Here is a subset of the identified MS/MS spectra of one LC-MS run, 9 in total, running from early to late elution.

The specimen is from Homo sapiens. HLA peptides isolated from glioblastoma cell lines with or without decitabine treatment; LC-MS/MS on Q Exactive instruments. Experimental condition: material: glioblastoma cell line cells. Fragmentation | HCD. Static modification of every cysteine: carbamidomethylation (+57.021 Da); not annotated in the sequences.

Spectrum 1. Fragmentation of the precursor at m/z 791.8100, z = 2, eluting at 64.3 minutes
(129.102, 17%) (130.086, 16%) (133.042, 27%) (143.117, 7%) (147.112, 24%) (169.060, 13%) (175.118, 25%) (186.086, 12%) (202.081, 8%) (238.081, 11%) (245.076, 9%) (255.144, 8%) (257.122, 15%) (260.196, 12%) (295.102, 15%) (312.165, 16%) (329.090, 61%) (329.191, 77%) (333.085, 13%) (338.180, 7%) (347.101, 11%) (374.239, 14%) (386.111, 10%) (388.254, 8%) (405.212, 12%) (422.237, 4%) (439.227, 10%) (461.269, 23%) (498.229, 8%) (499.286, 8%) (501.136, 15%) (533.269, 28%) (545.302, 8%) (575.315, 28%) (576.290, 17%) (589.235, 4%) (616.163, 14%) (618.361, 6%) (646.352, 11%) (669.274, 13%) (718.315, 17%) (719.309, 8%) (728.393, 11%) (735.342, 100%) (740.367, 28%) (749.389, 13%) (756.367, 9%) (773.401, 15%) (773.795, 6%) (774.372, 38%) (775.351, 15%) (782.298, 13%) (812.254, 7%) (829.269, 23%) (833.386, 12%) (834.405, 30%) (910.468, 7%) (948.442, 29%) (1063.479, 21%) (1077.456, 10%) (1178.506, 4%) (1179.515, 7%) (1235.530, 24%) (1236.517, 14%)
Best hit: EGCGDDNVCNSNLK at M+1
P(correct): 90%
Elemental formula: C59H96N20O27S2
Backbone bonds with an ion: 11 of 13
Organism: Homo sapiens
Measured neutral mass: 1581.605 Da (M+1 peak)
Peaks accounted for: 129.102 y1-H2O, 130.086 y1-NH3, 133.042 imm(C(cam)), 147.112 y1, 169.060 b2-H2O, 202.081 internal-NS, 260.196 y2, 329.090 b3-H2O, 333.085 internal-CGD, 347.101 b3, 374.239 y3, 386.111 b4-H2O, 461.269 y4, 501.136 b5-H2O, 575.315 y5, 616.163 b6-H2O, 718.315 y6-NH3, 735.342 y6, 829.269 b8-H2O, 834.405 y7, 948.442 y8, 1063.479 y9, 1178.506 y10, 1179.515 y10 iso1, 1235.530 y11

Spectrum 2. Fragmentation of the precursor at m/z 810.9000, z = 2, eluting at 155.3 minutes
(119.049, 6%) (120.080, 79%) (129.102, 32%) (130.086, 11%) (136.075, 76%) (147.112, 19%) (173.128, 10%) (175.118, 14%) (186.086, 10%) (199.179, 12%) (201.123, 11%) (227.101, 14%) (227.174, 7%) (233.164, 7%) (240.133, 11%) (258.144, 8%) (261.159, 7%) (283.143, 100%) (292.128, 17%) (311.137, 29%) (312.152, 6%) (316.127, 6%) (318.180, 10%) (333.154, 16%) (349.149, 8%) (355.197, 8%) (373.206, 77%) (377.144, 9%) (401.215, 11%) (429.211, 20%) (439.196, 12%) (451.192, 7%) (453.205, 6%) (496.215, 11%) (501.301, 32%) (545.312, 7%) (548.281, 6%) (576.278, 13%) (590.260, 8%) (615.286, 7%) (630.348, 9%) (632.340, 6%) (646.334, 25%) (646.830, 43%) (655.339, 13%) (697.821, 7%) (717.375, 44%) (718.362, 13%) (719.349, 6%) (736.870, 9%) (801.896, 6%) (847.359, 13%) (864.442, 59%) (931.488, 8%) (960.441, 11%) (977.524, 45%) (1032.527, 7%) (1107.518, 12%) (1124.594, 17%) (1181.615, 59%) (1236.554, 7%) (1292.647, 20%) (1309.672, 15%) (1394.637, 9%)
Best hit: FYQGFLFSEKPEK at M+1
P(correct): 90%
Elemental formula: C79H110N16O21
Backbone bonds with an ion: 11 of 12
Organism: Homo sapiens
Measured neutral mass: 1619.785 Da (M+1 peak)
Peaks accounted for: 120.080 imm(F), 129.102 y1-H2O, 130.086 y1-NH3, 136.075 imm(Y), 147.112 y1, 186.086 internal-QG, 227.101 internal-PE, 233.164 internal-FL-CO, 258.144 y2-H2O, 261.159 internal-FL, 283.143 a2, 292.128 internal-YQ, 311.137 b2, 318.180 internal-GFL, 333.154 internal-QGF, 349.149 internal-YQG, 355.197 y3-H2O, 373.206 y3, 439.196 b3, 496.215 b4, 501.301 y4, 630.348 y5, 646.334 y11-H2O++, 646.830 y11-NH3++, 655.339 y11++, 717.375 y6, 736.870 y12++, 801.896 p-NH3++, 864.442 y7, 977.524 y8, 1124.594 y9, 1181.615 y10, 1292.647 y11-NH3, 1309.672 y11

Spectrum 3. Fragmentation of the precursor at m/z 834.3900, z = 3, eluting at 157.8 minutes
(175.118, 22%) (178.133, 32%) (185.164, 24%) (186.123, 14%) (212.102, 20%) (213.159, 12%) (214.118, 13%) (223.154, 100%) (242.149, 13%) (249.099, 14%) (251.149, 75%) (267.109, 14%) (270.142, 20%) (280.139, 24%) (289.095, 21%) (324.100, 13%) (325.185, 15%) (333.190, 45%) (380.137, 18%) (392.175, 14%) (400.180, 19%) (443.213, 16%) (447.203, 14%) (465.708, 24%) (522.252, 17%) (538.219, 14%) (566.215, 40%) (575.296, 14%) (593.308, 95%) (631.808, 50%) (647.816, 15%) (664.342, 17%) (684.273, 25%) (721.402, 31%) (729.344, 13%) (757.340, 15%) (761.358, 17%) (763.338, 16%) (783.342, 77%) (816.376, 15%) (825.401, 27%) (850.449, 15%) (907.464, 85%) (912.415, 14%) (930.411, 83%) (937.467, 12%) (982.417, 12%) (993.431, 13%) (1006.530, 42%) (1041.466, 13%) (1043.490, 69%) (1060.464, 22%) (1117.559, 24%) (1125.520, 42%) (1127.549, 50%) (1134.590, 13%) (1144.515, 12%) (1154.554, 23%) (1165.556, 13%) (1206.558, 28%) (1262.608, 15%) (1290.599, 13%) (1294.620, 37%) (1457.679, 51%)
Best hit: HISEGCVFIYCQVGEKPYWK at M+1
P(correct): 90%
Elemental formula: C115H166N28O31S2
Backbone bonds with an ion: 13 of 19
Organism: Homo sapiens
Measured neutral mass: 2500.148 Da (M+1 peak)
Peaks accounted for: 223.154 a2, 251.149 b2, 289.095 internal-CQ, 324.100 internal-YC, 333.190 y2, 392.175 b7++, 447.203 internal-PYW, 465.708 b8++, 522.252 b9++, 575.296 y4-H2O, 593.308 y4, 647.816 y10++, 684.273 b6, 721.402 y5, 729.344 y11++, 783.342 b7, 850.449 y6, 907.464 y7, 930.411 b8, 1006.530 y8, 1043.490 b9, 1117.559 y9-NH3, 1125.520 y18++, 1134.590 y9, 1206.558 b10, 1294.620 y10, 1457.679 y11

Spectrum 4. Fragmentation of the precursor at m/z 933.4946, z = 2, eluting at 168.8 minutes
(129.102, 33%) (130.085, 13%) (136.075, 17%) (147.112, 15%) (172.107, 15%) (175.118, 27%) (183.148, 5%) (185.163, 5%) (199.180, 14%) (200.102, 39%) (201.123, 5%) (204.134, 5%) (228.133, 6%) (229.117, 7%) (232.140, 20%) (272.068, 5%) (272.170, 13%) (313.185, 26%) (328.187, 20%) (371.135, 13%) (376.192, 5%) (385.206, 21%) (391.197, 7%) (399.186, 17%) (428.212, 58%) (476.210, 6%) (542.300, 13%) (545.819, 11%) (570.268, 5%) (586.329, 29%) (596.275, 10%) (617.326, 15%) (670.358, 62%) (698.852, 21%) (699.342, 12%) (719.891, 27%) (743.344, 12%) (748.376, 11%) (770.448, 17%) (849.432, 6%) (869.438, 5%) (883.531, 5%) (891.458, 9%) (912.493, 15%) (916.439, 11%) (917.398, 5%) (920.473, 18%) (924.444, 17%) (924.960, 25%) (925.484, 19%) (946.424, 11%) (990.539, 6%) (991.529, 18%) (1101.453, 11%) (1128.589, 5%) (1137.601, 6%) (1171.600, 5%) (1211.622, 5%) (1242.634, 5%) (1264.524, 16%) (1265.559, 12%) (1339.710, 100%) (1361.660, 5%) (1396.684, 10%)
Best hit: (carb)-GVLDVPACQIAIRPEGK
P(correct): 99%
Elemental formula: C80H136N24O25S
Backbone bonds with an ion: 9 of 16
Organism: Homo sapiens
Measured neutral mass: 1864.975 Da
Peaks accounted for: 129.102 y1-H2O, 130.085 y1-NH3, 147.112 y1, 172.107 a2, 200.102 b2, 201.123 internal-LD-CO, 204.134 y2, 229.117 internal-LD, 313.185 b3, 328.187 internal-VLD, 428.212 b4, 570.268 internal-PACQI, 586.329 y5, 670.358 y12++, 719.891 y13++, 770.448 y7, 883.531 y8, 1339.710 y12

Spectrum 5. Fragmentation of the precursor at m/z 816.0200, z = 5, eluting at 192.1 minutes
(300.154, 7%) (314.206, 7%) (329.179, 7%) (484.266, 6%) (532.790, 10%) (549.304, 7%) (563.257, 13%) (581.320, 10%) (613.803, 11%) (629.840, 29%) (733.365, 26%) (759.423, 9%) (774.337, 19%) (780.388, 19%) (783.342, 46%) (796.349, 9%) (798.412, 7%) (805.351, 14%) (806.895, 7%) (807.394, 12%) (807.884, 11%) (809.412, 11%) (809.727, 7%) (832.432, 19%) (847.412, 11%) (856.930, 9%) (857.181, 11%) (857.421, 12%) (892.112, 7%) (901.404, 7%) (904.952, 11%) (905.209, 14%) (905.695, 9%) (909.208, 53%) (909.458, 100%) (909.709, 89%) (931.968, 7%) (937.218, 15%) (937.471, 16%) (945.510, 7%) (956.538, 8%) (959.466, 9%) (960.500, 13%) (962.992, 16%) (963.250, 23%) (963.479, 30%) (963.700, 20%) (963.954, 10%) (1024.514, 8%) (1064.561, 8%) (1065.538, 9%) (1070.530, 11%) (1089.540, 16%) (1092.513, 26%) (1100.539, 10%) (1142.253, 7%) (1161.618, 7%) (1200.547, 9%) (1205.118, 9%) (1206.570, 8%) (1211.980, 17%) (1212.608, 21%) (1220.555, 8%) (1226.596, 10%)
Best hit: LLSQPISQHGQLANFLQAHEHLSWLHEINSQELEK at M+1
P(correct): 90%
Elemental formula: C182H280N52O55
Backbone bonds with an ion: 10 of 34
Organism: Homo sapiens
Measured neutral mass: 4075.064 Da (M+1 peak)
Peaks accounted for: 314.206 b3, 613.803 y10++, 733.365 y6, 806.895 y13++, 807.394 y13++ iso1, 809.412 b15-NH3++, 847.412 y7, 931.968 y15++, 960.500 y8, 1024.514 y26+++, 1089.540 y9, 1100.539 y18++, 1212.608 y20-NH3++, 1226.596 y10

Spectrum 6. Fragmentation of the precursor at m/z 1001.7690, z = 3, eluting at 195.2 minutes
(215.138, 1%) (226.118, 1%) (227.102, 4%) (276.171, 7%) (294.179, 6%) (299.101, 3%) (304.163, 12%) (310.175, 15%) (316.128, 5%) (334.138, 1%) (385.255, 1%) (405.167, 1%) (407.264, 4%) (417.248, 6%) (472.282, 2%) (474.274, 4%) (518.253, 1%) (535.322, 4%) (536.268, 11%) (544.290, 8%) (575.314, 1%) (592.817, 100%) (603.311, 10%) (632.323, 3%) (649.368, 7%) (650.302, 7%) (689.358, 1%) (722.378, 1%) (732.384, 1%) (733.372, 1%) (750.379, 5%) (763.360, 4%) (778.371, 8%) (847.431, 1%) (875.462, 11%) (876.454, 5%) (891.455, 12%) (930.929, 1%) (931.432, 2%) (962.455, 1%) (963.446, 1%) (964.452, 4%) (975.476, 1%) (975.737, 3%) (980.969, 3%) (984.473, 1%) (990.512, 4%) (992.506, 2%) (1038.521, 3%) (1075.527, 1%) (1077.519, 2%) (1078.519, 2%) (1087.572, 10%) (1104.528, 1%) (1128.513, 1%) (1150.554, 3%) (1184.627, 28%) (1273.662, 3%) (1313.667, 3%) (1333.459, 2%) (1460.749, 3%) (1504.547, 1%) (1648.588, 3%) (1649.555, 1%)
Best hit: (carb)-KPEDWDEEMDGEWEPPVIQNPEYK
P(correct): 90%
Elemental formula: C133H187N31O47S
Backbone bonds with an ion: 9 of 23
Organism: Homo sapiens
Measured neutral mass: 3002.285 Da
Peaks accounted for: 227.102 internal-PE, 294.179 internal-PPV, 310.175 y2, 316.128 internal-EW, 407.264 internal-PPVI, 535.322 internal-PPVIQ, 536.268 y4, 544.290 y9++, 592.817 y10++, 649.368 internal-PPVIQN, 750.379 y12++, 778.371 y6, 891.455 y7, 990.512 y8, 1087.572 y9, 1184.627 y10, 1313.667 y11, 1504.547 b12

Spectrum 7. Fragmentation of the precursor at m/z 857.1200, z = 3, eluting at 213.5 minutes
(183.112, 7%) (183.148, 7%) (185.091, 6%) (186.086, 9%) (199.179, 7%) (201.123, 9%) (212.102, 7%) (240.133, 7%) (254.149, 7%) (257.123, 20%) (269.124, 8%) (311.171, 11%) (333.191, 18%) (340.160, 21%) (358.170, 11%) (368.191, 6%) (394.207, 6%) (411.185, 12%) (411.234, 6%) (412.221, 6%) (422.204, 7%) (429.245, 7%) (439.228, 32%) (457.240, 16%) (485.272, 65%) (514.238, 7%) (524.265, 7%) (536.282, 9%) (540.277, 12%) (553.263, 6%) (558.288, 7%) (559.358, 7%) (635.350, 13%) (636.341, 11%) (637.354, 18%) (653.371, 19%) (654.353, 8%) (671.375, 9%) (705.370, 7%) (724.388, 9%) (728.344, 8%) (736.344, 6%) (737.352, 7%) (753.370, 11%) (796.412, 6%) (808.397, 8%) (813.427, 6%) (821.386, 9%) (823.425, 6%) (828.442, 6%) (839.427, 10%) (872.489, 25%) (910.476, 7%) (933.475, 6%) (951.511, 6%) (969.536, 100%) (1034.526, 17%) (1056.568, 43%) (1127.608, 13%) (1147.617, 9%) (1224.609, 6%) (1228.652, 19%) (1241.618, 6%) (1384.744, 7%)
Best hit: AGQTVTIWAANAGVTASPPTDLIWK at M+1
P(correct): 90%
Elemental formula: C117H182N30O35
Backbone bonds with an ion: 14 of 24
Organism: Homo sapiens
Measured neutral mass: 2568.338 Da (M+1 peak)
Peaks accounted for: 183.112 internal-TV-H2O, 185.091 internal-SP, 186.086 internal-GQ, 201.123 internal-TV, 257.123 b3, 333.191 y2, 340.160 b4-H2O, 358.170 b4, 411.185 internal-PPTD, 429.245 y3-NH3, 439.228 b5-H2O, 457.240 b5, 485.272 y8++, 540.277 b6-H2O, 558.288 b6, 559.358 y4, 637.354 internal-PPTDLI, 671.375 b7, 839.427 b8-H2O, 872.489 y7, 910.476 b9-H2O, 969.536 y8, 1056.568 y9, 1127.608 y10, 1147.617 y22-H2O++, 1224.609 b13-NH3, 1228.652 y11, 1241.618 b13, 1384.744 y13

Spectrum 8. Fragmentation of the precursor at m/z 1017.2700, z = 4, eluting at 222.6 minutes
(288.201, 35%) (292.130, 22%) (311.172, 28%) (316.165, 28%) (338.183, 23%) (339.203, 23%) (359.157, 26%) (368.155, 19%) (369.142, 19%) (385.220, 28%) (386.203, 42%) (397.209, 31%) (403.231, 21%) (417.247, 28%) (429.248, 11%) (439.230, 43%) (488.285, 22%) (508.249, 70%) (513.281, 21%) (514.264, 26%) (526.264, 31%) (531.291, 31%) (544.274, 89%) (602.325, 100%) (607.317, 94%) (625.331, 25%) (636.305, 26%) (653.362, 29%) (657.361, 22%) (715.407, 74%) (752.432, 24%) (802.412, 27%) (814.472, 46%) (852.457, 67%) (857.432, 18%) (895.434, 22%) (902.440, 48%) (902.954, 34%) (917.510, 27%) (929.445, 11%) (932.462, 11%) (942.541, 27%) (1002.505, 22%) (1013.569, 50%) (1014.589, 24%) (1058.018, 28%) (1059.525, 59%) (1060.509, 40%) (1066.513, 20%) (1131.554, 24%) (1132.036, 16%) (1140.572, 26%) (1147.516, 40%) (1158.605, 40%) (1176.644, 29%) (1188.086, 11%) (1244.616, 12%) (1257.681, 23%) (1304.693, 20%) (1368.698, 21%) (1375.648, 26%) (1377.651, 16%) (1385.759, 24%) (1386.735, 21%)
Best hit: QQELTALYQMQHLQYQQFLIQQQYAQVLAQQQK at M+1
P(correct): 90%
Elemental formula: C182H282N50O54S
Backbone bonds with an ion: 11 of 32
Organism: Homo sapiens
Measured neutral mass: 4065.051 Da (M+1 peak)
Peaks accounted for: 368.155 b3-H2O, 369.142 b3-NH3, 385.220 y3-H2O, 386.203 y3-NH3, 403.231 y3, 513.281 y4-H2O, 514.264 y4-NH3, 531.291 y4, 602.325 y5, 715.407 y6, 814.472 y7, 929.445 b15-H2O++, 942.541 y8, 1002.505 b16++, 1013.569 y9, 1058.018 b17-NH3++, 1066.513 b17++, 1131.554 b18-NH3++, 1176.644 y10, 1188.086 b19-NH3++, 1244.616 b20-NH3++, 1304.693 y11

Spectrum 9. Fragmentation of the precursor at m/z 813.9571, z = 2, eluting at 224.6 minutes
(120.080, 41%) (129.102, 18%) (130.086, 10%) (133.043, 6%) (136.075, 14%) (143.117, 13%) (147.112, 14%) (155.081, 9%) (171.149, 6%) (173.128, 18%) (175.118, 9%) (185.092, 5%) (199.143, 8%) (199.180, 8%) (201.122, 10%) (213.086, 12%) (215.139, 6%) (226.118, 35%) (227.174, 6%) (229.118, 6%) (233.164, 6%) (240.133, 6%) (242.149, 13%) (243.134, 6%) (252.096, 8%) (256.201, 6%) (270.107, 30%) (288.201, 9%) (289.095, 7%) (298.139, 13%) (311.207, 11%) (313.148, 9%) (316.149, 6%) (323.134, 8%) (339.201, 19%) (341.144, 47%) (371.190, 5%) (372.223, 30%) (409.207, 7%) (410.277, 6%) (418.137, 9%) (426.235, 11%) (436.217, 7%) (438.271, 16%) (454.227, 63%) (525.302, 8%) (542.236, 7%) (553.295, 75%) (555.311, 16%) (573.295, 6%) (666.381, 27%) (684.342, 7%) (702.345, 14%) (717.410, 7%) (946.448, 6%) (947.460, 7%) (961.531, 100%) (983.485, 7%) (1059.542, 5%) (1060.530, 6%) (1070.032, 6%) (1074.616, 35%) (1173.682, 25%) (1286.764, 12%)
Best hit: DPGALVIPFSGALELK
P(correct): 99%
Elemental formula: C76H123N17O22
Backbone bonds with an ion: 8 of 15
Organism: Homo sapiens
Measured neutral mass: 1625.900 Da
Peaks accounted for: 120.080 imm(F), 129.102 y1-H2O, 130.086 y1-NH3, 147.112 y1, 155.081 internal-PG, 185.092 a2, 213.086 b2, 215.139 internal-LE-CO, 226.118 internal-PGA, 242.149 internal-GAL, 243.134 internal-LE, 252.096 b3-H2O, 270.107 b3, 313.148 a4, 323.134 b4-H2O, 339.201 internal-PGAL, 341.144 b4, 371.190 internal-GALE, 426.235 a5, 436.217 b5-H2O, 438.271 internal-PGALV, 454.227 b5, 525.302 a6, 553.295 b6, 666.381 b7, 717.410 y7, 961.531 y9, 1074.616 y10, 1173.682 y11, 1286.764 y12